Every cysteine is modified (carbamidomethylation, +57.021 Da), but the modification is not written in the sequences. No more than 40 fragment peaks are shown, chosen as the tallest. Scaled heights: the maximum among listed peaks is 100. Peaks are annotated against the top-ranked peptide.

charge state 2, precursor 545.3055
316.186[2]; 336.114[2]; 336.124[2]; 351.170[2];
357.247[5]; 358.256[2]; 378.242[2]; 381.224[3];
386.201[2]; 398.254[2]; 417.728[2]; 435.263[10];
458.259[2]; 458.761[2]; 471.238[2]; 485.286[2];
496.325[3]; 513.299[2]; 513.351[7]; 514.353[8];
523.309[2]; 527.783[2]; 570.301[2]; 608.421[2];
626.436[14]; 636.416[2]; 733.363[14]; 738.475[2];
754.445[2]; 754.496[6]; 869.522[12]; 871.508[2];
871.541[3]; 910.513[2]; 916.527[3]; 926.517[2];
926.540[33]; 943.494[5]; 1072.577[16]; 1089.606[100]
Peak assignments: 357.247 [y3 +PLK]; 513.351 [y4 +R]; 626.436 [y5 +L]; 754.496 [y6 +Q]; 869.522 [y7 +D]; 435.263 [y7 2+]; 926.540 [y8 +G]; 336.124 [b3 +YGD]; 733.363 [b6 +QLR]; 943.494 [b8 +PL]; 496.325 [y4-NH3]; 1089.606 [precursor]; 398.254 [internal QLR]
What it could be:
1. YGDQLRPLK (99%)
Formula: C49H80N14O14; Intensity explained: 74%; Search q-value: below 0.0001; From protein: Chitooligosaccharide deacetylase (CCNA_01180, A0A0H3C7H9); Precursor neutral mass: 1088.596 Da; Order not fixed by the main ion series: P7-L8

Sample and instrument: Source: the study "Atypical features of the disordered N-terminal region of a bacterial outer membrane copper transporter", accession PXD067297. The sample was taken from Caulobacter vibrioides NA1000. The sample: strain: NA1000; medium: PYE. Cleavage enzyme: trypsin. Instrument | timsTOF Pro.